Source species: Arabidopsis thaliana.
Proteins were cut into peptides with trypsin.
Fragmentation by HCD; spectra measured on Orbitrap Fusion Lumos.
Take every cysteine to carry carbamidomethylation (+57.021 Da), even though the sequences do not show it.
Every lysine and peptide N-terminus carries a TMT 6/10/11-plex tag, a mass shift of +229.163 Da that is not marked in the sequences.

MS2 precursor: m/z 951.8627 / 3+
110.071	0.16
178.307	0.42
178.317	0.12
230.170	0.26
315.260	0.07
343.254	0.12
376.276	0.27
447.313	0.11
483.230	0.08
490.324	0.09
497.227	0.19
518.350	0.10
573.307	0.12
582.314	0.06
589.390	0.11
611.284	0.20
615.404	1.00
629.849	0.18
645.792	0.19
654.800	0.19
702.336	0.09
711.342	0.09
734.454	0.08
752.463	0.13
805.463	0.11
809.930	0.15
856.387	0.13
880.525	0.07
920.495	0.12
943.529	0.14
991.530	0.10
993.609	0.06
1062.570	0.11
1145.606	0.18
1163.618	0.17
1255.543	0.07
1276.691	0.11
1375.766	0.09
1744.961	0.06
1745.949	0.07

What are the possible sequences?
LFVTN(deam)DAATIVNELEIQHPAAK [98%]

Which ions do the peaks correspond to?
{"H immonium": 110.071, "intact tag": 230.170, "a1": 315.260, "b1": 343.254, "y1": 376.276, "y2": 447.313, "b2": 490.324, "y3": 518.350, "b3": 589.390, "y4": 615.404, "y5": 752.463, "b5": 805.463, "y6": 880.525, "b6": 920.495, "b7": 991.530, "y7": 993.609, "b8": 1062.570, "b9-H2O": 1145.606, "b9": 1163.618, "b10": 1276.691, "b11": 1375.766}